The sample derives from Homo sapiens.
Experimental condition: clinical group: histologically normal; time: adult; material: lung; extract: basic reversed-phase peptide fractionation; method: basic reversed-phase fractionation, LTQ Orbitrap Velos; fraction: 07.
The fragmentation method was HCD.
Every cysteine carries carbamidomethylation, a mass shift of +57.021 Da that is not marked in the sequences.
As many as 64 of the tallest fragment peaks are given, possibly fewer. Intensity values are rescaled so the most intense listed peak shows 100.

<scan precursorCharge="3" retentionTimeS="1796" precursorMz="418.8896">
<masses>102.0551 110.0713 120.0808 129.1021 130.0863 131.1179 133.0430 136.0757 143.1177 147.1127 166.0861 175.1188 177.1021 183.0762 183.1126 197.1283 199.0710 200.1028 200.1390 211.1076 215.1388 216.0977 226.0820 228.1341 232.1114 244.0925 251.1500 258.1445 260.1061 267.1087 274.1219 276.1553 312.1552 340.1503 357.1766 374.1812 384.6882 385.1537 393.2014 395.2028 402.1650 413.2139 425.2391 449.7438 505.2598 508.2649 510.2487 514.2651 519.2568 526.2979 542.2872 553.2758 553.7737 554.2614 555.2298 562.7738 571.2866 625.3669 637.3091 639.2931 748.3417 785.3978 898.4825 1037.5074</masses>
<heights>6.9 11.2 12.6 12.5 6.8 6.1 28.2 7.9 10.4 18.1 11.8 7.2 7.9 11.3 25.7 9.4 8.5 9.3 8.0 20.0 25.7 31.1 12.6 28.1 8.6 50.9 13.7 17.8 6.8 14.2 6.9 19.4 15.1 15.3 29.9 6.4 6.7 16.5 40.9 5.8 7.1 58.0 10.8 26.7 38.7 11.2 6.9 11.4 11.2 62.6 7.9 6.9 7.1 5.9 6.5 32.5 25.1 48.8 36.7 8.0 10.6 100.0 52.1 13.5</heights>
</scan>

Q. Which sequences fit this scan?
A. LNQ(+0.98)LCVLHEK
Reliability: 0.99

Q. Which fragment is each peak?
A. 102.0551 E immonium; 110.0713 H immonium; 129.1021 y1-H2O; 130.0863 y1-NH3; 133.0430 C(cam) immonium; 147.1127 y1; 200.1390 a2; 211.1076 b2-NH3; 216.0977 int(NQ(+0.98)-CO); 228.1341 b2; 232.1114 int(CV-CO); 244.0925 int(NQ(+0.98)); 251.1500 int(LH); 258.1445 y2-H2O; 260.1061 int(CV); 267.1087 int(HE); 274.1219 int(LC); 276.1553 y2; 340.1503 b3-NH3; 357.1766 b3; 384.6882 y6-NH3++; 393.2014 y6++; 395.2028 y3-H2O; 413.2139 y3; 449.7438 y7++; 505.2598 y8-H2O++; 510.2487 int(CVLH); 514.2651 y8++; 526.2979 y4; 562.7738 y9-NH3++; 571.2866 y9++; 625.3669 y5; 785.3978 y6; 898.4825 y7

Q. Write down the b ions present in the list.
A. b2 and b3.

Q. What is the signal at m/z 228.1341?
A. That peak, m/z 228.1341, is b2: the first 2 residues (LN), charge 1+.

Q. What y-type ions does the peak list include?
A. y1, y2, y3, y4, y5, y6, y7, y8 and y9.

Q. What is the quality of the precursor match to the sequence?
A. The m/z should be 418.8885 in theory, so the error is +2.5 ppm.